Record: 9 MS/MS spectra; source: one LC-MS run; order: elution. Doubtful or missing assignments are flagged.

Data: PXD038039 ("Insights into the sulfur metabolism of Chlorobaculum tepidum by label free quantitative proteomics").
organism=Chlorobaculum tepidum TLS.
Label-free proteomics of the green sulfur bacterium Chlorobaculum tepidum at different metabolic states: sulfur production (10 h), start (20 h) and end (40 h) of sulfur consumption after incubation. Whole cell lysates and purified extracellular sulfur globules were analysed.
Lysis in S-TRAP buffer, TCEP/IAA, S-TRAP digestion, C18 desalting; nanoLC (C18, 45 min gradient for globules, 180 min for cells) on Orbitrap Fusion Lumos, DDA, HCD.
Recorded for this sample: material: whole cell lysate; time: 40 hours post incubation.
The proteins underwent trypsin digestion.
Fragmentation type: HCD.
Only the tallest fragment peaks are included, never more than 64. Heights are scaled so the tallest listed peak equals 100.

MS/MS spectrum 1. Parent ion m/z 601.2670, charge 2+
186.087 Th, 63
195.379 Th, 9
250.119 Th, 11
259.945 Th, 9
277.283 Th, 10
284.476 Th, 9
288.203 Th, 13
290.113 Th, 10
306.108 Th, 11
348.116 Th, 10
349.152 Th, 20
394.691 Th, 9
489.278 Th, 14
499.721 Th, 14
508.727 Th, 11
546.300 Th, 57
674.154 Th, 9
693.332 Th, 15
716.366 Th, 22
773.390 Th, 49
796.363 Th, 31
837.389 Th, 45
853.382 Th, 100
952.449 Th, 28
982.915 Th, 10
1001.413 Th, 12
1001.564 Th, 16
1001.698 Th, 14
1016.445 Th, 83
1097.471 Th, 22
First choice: NAYGSM[Dioxidation]GGGSLR (90%)
Chemical formula: C47H76N16O19S
Theoretical neutral mass: 1200.5193 Da
Precursor mass error: +0.1 ppm
Bond coverage: 6 of 11
Order taken from the database: N1-A2, S5-M6, G8-S10, L11-R12
Peak labels: 186.087 (b2); 288.203 (y2); 349.152 (b3); 489.278 (y5); 499.721 (y10-H2O++); 508.727 (y10++); 546.300 (y6); 796.363 (y8); 853.382 (y9); 1016.445 (y10)

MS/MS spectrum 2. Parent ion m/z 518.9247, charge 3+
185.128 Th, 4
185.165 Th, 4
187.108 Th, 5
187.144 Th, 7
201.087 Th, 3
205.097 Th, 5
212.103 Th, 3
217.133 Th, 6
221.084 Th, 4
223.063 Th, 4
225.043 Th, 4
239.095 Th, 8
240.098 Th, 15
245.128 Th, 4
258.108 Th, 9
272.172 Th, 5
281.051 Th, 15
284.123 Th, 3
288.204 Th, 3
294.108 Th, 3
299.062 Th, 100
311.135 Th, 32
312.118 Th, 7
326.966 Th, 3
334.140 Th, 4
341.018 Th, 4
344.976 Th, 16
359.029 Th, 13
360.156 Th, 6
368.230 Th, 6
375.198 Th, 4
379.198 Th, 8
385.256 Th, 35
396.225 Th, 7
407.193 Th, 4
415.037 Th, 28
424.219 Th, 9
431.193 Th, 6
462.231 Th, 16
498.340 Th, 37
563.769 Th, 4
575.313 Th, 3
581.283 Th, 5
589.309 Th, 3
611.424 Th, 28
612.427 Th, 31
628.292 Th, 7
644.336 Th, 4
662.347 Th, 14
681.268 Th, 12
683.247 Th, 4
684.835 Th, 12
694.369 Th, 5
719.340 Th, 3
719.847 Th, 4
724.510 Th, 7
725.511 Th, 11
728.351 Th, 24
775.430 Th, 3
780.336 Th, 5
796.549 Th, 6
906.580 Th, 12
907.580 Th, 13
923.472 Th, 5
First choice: VSIEDDVISISAER, carrying a sodium ion in place of a proton (+21.982 Da) at an undetermined site (90%)
Peak labels: 187.108 (b2); 375.198 (y3); 462.231 (y4); 563.769 (y10++); 575.313 (y5); 628.292 (y11++); 644.336 (y6-H2O); 662.347 (y6); 681.268 (b6); 684.835 (y12++); 719.340 (y13-H2O++); 719.847 (y13-H2O++ iso1); 728.351 (y13++); 775.430 (y7); 780.336 (b7)

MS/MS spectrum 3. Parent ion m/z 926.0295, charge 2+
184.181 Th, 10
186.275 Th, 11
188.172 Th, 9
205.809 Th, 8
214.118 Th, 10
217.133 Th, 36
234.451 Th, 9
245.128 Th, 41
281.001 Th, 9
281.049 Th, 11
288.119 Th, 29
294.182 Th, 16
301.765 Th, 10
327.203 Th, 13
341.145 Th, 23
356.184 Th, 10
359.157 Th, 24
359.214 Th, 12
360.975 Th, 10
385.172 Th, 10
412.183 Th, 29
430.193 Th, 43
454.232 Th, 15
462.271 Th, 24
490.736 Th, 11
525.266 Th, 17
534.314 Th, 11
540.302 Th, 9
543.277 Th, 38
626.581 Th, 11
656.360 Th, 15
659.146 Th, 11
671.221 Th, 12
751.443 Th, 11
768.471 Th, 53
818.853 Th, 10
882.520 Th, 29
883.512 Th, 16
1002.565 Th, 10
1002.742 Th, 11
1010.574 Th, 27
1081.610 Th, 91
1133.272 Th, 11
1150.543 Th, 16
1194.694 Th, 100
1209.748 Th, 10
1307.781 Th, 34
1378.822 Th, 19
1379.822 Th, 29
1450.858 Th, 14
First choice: ISEAAAIIAQNPAALQLR isolated at M+1 (90%)
Chemical formula: C81H140N24O25
Theoretical neutral mass: 1849.0421 Da
Bond coverage: 7 of 17
Order taken from the database: I1-A5, P12-R18
Peak labels: 214.118 (internal-AAA); 288.119 (internal-SEA); 327.203 (internal-AAAI); 359.157 (internal-SEAA); 454.232 (b5-H2O); 525.266 (b6-H2O); 543.277 (b6); 656.360 (b7); 768.471 (y7); 882.520 (y8); 1010.574 (y9); 1081.610 (y10); 1194.694 (y11); 1307.781 (y12); 1378.822 (y13); 1379.822 (y13 iso1)

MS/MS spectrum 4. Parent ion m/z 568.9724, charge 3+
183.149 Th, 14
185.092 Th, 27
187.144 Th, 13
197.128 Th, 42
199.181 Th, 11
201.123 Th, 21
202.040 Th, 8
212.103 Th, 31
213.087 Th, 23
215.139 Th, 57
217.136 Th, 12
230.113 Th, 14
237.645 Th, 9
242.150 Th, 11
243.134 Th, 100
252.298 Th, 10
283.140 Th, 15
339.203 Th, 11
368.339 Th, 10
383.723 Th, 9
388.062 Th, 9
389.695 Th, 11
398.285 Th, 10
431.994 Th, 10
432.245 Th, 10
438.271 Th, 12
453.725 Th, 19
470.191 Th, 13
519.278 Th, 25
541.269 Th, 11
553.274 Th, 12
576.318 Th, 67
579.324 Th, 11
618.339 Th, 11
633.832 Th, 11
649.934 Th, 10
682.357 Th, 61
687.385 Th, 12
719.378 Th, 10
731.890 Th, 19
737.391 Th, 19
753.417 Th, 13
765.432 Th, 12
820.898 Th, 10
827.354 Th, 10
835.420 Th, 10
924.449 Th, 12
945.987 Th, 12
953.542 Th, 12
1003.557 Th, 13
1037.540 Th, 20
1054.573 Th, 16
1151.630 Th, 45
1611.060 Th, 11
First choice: IEVPDPTTVLVSGIDK, carrying a sodium ion in place of a proton (+21.982 Da) at an undetermined site (90%)
Peak labels: 185.092 (internal-PD-CO); 197.128 (internal-VP); 201.123 (internal-TV); 213.087 (internal-PD); 215.139 (a2); 243.134 (b2); 519.278 (y10-NH3++); 541.269 (y5); 576.318 (y11++); 633.832 (y12++); 682.357 (y13++); 731.890 (y14++); 753.417 (y7); 835.420 (b8-H2O); 953.542 (y9); 1037.540 (y10-NH3); 1054.573 (y10); 1151.630 (y11)

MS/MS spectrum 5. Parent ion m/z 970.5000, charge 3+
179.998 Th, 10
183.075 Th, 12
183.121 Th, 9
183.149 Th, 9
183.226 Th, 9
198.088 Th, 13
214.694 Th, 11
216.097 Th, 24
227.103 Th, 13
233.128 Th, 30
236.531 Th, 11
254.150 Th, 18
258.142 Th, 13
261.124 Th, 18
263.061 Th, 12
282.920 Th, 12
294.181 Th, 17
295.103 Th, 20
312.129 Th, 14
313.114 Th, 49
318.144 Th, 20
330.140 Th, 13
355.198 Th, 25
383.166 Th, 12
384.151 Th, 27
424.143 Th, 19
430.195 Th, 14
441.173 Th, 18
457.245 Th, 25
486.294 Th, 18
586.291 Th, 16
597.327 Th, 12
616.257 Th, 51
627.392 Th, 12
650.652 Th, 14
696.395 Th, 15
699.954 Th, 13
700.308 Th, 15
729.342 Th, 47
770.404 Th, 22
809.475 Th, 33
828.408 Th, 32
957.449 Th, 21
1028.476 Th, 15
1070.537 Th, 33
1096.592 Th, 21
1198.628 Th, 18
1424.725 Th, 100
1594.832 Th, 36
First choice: QSNAGPYISGAVGLGLPEKLEVLGEGD[Dehydrated]EK (20%) / QSNAGPYISGAVGLGLPEKLEVLGEGDE[Dehydrated]K (20%)
Peak labels, assuming the first: 198.088 (b2-H2O); 216.097 (b2); 227.103 (internal-PE); 233.128 (internal-PY-CO); 258.142 (y2-H2O); 261.124 (internal-PY); 312.129 (b3-H2O); 313.114 (b3-NH3); 318.144 (internal-GPY); 330.140 (b3); 355.198 (internal-PEK); 383.166 (b4-H2O); 384.151 (b4-NH3); 430.195 (y4); 441.173 (b5-NH3); 597.327 (internal-PEKLE); 616.257 (y6); 696.395 (internal-PEKLEV); 700.308 (b7-H2O); 729.342 (y7); 828.408 (y8); 957.449 (y9); 1028.476 (b11-H2O); 1070.537 (y10); 1096.592 (y22++); 1198.628 (y11); 1424.725 (y13); 1594.832 (y15)

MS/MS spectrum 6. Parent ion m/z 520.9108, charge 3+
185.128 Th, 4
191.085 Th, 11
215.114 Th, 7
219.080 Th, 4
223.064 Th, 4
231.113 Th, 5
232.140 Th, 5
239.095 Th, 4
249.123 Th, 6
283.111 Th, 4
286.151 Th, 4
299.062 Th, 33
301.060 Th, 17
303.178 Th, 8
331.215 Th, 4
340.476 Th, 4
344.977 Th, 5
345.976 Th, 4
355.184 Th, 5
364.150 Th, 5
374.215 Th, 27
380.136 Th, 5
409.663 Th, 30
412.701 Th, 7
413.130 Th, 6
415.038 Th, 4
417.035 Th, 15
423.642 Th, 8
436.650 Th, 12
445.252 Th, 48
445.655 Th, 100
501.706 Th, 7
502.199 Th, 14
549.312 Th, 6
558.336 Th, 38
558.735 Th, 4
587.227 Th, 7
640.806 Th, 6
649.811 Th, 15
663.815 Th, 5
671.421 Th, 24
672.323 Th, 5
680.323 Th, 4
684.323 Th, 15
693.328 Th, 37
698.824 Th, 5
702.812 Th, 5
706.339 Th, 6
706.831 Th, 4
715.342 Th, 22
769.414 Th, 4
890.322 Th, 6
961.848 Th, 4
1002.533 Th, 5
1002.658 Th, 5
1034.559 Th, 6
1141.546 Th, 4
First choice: MSGGGVFTDILAAAGR with a potassium ion in place of a proton (+37.956 Da) (unlocalised) (90%)
Peak labels: 191.085 (a2); 215.114 (y2-NH3); 219.080 (b2); 232.140 (y2); 286.151 (y3-NH3); 303.178 (y3); 374.215 (y4); 412.701 (y8++); 445.252 (y5); 558.336 (y6); 671.421 (y7); 706.339 (y15-H2O++); 706.831 (y15-NH3++); 715.342 (y15++); 890.322 (b9)

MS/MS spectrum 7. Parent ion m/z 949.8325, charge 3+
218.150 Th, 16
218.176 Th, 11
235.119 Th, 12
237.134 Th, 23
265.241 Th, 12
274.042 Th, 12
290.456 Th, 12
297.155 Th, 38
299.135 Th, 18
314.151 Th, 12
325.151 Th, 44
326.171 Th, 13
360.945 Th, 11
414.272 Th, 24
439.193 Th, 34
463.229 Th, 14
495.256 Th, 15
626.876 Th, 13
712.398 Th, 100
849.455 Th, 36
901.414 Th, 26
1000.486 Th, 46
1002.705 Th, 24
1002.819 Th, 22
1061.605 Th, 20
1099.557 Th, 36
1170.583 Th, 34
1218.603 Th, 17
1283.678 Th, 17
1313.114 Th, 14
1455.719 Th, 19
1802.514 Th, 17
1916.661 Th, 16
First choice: AN[Ammonia-loss]GVNPVEHVVALDGLSMIVHPSNPVAK (35%)
Peak labels: 218.150 (y2); 235.119 (internal-HP); 237.134 (internal-HV); 297.155 (a4); 299.135 (internal-PSN); 325.151 (b4); 326.171 (internal-PVE); 414.272 (y4); 439.193 (b5); 463.229 (internal-PVEH); 495.256 (internal-PSNPV); 712.398 (y7); 849.455 (y8); 901.414 (b9); 1000.486 (b10); 1061.605 (y10); 1099.557 (b11); 1170.583 (b12); 1283.678 (b13); 1455.719 (b15)

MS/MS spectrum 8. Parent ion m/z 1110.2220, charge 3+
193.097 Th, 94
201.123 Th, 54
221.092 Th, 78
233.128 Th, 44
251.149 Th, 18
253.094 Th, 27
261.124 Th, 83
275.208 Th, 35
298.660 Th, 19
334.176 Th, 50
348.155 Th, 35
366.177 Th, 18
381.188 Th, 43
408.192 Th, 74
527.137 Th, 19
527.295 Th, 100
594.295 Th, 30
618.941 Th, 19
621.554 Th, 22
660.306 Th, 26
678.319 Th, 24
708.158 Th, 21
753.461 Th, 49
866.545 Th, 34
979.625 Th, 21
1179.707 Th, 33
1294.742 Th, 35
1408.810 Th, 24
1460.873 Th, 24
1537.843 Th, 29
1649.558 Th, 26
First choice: GYLSPYFVTNSETMEAELDEALILIHDKK isolated at M+2 (85%)
Chemical formula: C150H232N34O49S
Theoretical neutral mass: 3325.6428 Da
Bond coverage: 9 of 28
Order taken from the database: G1-Y2, S4-L18, E20-A21, H26-D27
Peak labels: 193.097 (a2); 201.123 (internal-LS); 221.092 (b2); 233.128 (internal-PY-CO); 251.149 (internal-IH); 253.094 (internal-HD); 261.124 (internal-PY); 275.208 (y2); 334.176 (b3); 348.155 (internal-SPY); 366.177 (internal-IHD); 381.188 (internal-HDK); 408.192 (internal-PYF); 527.295 (y4); 753.461 (y6); 866.545 (y7); 979.625 (y8); 1179.707 (y10); 1294.742 (y11)

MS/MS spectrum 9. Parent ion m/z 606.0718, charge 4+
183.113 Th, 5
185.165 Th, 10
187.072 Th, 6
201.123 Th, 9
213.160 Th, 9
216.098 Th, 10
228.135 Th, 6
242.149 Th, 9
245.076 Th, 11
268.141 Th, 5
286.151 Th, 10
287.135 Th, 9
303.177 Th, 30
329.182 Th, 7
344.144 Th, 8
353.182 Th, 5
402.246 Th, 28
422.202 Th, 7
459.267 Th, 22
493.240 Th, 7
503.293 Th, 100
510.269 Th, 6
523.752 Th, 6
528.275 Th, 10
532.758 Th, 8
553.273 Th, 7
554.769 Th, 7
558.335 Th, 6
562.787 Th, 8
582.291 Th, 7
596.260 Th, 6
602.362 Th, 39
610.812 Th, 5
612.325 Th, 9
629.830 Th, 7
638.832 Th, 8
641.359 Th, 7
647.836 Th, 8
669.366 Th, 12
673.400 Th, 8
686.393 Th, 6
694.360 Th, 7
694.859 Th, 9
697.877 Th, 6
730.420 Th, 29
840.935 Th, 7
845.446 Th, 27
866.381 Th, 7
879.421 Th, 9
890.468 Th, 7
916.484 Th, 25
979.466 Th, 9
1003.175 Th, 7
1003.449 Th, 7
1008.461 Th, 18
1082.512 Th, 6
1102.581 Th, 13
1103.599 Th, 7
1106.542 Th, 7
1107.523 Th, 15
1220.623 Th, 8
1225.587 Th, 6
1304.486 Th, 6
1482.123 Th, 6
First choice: GALSQALVDEVIVSVADGAVTVQR, carrying an aluminium ion in place of three protons (+23.958 Da) at an undetermined site (90%)
Peak labels: 183.113 (internal-LS-H2O); 185.165 (internal-LV-CO); 187.072 (internal-AD); 201.123 (internal-LS); 213.160 (internal-LV); 216.098 (internal-SQ); 228.135 (internal-VQ); 242.149 (b3); 286.151 (y2-NH3); 287.135 (internal-SQA); 303.177 (y2); 329.182 (b4); 402.246 (y3); 503.293 (y4); 510.269 (b6-H2O); 528.275 (b6); 602.362 (y5); 641.359 (b7); 673.400 (y6); 730.420 (y7); 845.446 (y8); 879.421 (b9); 916.484 (y9); 1008.461 (b10); 1102.581 (y11); 1107.523 (b11)